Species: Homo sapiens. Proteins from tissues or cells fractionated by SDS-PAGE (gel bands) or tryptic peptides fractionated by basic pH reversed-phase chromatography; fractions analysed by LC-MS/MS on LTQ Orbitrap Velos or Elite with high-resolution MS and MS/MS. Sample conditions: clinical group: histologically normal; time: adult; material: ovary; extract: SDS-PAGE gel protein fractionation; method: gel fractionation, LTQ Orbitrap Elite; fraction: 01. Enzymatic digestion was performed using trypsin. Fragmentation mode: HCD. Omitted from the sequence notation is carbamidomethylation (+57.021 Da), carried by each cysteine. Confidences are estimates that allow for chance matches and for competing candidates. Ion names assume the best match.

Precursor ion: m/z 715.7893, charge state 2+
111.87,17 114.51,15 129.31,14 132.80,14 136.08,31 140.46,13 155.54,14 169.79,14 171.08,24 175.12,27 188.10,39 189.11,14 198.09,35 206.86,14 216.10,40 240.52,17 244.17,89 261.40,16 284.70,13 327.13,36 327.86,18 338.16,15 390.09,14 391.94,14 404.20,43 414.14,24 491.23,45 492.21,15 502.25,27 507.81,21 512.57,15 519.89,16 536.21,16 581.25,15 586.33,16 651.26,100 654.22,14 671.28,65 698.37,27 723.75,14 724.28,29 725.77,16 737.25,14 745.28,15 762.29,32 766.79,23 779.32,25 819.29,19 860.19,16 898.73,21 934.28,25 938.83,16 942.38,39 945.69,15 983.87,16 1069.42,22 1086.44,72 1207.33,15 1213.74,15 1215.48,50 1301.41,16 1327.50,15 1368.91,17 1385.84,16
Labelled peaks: y2 244.17, y3 404.20, y4 491.23, y5 651.26, y6 779.32, y7 942.38, y9 1086.44, y10 1215.48, b2 216.10, b2-18 198.09, b3-18 327.13, a2 188.10, imm Y 136.08
Sequences that fit:
1. NTEGSYQCSCPK (99%)
Modified residues: only the fixed ones
Elemental formula: C56H87N17O23S2
Theoretical neutral mass: 1429.5602 Da
Precursor mass error: +2.7 ppm
Intensity explained: 41%
From protein: Fibrillin-1 (FBN1, P35555)
Residues: 2461-2472